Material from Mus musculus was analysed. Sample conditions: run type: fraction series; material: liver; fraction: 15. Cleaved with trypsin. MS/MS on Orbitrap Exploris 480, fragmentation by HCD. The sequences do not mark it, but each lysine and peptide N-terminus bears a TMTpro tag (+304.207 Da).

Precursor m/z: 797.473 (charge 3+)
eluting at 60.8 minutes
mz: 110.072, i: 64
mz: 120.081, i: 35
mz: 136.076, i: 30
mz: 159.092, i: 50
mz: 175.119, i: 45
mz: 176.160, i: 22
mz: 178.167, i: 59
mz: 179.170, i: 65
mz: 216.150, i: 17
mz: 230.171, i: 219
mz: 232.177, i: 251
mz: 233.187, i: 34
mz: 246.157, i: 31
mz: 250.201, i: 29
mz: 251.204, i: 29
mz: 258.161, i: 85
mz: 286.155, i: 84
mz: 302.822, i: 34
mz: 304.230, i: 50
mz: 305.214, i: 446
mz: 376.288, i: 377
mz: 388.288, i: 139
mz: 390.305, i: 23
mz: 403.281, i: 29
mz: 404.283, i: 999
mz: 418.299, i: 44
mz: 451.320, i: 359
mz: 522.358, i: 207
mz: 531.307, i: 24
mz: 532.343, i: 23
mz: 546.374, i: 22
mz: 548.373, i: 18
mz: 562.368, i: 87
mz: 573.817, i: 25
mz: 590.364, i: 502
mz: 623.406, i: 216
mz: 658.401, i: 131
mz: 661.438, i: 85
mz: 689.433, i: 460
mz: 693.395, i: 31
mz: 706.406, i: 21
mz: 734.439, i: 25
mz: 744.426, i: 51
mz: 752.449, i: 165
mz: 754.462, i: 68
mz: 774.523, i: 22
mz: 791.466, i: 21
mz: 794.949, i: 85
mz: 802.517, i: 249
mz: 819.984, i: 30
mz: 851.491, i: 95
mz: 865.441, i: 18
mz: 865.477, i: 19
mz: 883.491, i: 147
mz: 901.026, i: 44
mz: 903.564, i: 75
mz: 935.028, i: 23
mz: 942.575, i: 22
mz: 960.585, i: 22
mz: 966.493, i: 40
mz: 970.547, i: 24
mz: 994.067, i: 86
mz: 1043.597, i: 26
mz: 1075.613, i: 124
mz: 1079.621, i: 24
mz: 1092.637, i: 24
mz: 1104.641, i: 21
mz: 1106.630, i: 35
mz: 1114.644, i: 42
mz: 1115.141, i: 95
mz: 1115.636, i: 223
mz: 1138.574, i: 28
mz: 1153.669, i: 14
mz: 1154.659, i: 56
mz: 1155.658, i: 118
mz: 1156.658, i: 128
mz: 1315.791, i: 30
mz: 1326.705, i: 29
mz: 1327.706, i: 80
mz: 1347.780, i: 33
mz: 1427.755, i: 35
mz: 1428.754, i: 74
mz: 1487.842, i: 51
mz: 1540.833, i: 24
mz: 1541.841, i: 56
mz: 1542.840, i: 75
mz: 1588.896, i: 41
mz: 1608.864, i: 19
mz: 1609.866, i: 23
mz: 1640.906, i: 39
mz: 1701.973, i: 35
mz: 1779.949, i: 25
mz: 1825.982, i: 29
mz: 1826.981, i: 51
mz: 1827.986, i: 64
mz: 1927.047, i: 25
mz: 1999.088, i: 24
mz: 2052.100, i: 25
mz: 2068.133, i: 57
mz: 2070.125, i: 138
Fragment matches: b1 (404.283), b2 (590.364), b3 (689.433), whole tag (305.214), a1 (376.288), y1 (451.320), b4 (802.517), y3 (623.406), y2 (522.358), y4 (752.449), y5 (883.491), y6^2 (658.401), b7 (1075.613), y10^2 (851.491), a2 (562.368), y12^2 (994.067), a3 (661.438), int(WV-CO) (258.161), y9^2 (794.949), int(WV) (286.155), b5 (903.564), b8^2 (754.462), y8 (1487.842), y8^2 (744.426), immonium W (159.092), y11^2 (901.026), y9 (1588.896), y10 (1701.973), int(KME) (693.395), b9^2 (819.984), y6 (1315.791), y4-H2O (734.439), b12^2 (970.547), b11^2 (935.028), b6 (960.585), a4 (774.523), b6-H2O (942.575), int(TGDK) (706.406), prec-H2O^3 (791.466), y5-H2O (865.477)
Call: VWVLTGDKMETAK (confidence 0.99)
Modifications: only the fixed ones; Molecular formula: C90[13C]21H183N19[15N]6O29S; Monoisotopic mass: 2389.3861 Da; Bond coverage: 12 of 12; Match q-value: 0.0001; Protein's organism: Mus musculus; Measured neutral mass: 2389.397 Da